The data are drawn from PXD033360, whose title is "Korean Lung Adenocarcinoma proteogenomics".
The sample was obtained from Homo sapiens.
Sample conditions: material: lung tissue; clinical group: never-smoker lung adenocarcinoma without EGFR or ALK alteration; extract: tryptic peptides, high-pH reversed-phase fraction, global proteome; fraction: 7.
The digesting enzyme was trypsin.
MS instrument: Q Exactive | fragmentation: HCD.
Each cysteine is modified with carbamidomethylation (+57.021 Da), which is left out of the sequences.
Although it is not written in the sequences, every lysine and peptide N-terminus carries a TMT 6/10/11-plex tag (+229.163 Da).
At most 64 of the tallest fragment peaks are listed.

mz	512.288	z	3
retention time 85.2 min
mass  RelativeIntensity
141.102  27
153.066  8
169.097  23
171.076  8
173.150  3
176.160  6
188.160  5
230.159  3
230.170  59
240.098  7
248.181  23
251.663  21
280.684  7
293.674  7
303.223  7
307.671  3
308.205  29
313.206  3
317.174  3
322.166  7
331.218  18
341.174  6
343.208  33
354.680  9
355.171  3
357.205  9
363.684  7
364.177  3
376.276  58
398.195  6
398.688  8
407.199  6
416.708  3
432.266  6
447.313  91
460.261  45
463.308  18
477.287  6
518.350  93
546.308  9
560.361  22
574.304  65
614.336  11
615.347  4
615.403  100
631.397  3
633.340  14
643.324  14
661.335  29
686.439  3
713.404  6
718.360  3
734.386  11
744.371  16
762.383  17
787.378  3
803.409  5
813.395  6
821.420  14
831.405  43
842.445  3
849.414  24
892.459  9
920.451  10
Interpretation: TENSTSAPAAK (secure, 99%)
PTMs: only the fixed ones
Calculated mass: 1533.8404 Da
Explained intensity: 74%
Bonds covered: 10 of 10
Protein match: Histone H1.0 (H1-0, P07305)
Position in protein: 2-12
Observed mass: 1533.842 Da
Fragment matches: 376.276 is y1 | 447.313 is y2 | 518.350 is y3 | 615.403 is y4 | 308.205 is y4^2+ | 686.439 is y5 | 331.218 is b1 | 460.261 is b2 | 574.304 is b3 | 661.335 is b4 | 762.383 is b5 | 849.414 is b6 | 920.451 is b7 | 643.324 is b4-H2O | 744.371 is b5-H2O | 831.405 is b6-H2O | 303.223 is a1 | 432.266 is a2 | 546.308 is a3 | 633.340 is a4 | 734.386 is a5 | 821.420 is a6 | 892.459 is a7 | 141.102 is int. AP-CO | 169.097 is int. AP | 230.170 is whole tag